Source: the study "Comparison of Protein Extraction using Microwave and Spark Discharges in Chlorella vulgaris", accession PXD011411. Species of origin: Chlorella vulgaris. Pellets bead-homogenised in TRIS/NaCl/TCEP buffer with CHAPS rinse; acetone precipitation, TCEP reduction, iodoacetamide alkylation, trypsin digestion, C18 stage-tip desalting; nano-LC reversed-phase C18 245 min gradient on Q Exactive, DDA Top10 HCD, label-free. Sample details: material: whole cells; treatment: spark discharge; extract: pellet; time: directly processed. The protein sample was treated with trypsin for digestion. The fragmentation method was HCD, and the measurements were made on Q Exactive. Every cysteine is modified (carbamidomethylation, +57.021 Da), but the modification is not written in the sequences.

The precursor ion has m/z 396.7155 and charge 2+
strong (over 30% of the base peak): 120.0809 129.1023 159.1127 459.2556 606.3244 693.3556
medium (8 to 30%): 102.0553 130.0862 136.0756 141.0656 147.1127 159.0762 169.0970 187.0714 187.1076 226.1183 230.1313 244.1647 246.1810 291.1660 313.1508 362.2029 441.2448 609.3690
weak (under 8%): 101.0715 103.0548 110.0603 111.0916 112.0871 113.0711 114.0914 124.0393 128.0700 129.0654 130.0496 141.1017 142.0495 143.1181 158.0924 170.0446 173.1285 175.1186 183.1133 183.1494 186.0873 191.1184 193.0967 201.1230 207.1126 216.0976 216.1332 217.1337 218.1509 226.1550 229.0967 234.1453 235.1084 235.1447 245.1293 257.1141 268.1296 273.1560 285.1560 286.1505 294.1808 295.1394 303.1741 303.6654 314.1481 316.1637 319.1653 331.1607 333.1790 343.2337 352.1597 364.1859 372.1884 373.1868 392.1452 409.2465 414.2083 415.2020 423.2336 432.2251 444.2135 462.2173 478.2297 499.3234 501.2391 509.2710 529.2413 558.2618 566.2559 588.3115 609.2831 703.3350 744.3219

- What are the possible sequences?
  VSFPAGSK
Confidence: 99%

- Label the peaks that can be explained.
  120.08 (imm(F)) | 459.26 (y5) | 693.36 (y7) | 129.10 (y1-H2O) | 606.32 (y6) | 159.11 (a2) | 147.11 (y1) | 291.17 (y3) | 187.11 (b2) | 362.20 (y4) | 130.09 (y1-NH3) | 169.10 (b2-H2O) | 441.24 (y5-H2O) | 226.12 (int(PAG)) | 230.13 (y5²⁺) | 313.15 (int(PAGS)) | 234.15 (y2) | 207.11 (int(SF-CO)) | 588.31 (y6-H2O) | 245.13 (int(FP)) | 217.13 (int(FP-CO)) | 303.67 (y6²⁺) | 316.16 (b3-H2O) | 235.11 (int(SF)) | 216.10 (int(AGS)) | 273.16 (y3-H2O) | 101.07 (int(AG-CO)) | 373.19 (int(FPAG)) | 129.07 (int(AG)) | 216.13 (y2-H2O)

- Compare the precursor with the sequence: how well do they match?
  The mass error is -1.6 ppm, as the calculated m/z is 396.7162.